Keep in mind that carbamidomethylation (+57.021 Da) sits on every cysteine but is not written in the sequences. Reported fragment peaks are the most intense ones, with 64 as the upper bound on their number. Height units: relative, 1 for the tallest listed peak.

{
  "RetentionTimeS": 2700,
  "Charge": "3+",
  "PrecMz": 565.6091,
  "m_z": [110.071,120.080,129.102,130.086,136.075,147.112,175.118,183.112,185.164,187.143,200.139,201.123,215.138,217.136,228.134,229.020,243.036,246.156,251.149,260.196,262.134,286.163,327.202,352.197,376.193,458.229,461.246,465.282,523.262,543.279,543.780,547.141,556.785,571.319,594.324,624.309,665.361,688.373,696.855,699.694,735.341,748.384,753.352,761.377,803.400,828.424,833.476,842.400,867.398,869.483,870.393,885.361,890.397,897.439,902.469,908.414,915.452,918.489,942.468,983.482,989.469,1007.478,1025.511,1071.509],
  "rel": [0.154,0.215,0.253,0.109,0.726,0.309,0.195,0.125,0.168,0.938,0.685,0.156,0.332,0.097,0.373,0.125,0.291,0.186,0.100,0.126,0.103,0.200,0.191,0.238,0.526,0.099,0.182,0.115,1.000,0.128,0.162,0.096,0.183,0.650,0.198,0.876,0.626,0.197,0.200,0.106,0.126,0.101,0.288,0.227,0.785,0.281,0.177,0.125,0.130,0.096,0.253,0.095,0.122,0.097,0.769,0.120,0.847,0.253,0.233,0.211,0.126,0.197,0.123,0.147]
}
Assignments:
ion	m/z
y1	175.12
y3	376.19
y4	523.26
y4++	262.13
y5	624.31
y6	753.35
y7	867.40
b2	215.14
b3	352.20
b4	465.28
b5	594.32
b6	665.36
b7	828.42
b8	942.47
b9	1071.51
y6-H2O	735.34
a2	187.14
int(LH)	251.15
immonium H	110.07
immonium F	120.08
immonium Y	136.08
Candidate peptides: {"TLHIEAYNETFSNR": "99%"}
Mods: none
Calculated monoisotopic mass: 1693.8060 Da
Explained intensity: 43%
Bonds covered: 11 of 13
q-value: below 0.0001
From protein: SEC14-like protein 1 (SEC14L1, Q92503)
Neutral mass: 1693.805 Da
Stretches of unproven order: T1-L2, S12-N13

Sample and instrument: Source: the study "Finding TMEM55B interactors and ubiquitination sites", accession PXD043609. Sample organism: Homo sapiens. Cleaved with trypsin. The spectra come from Orbitrap Fusion Lumos, and fragmentation was by HCD.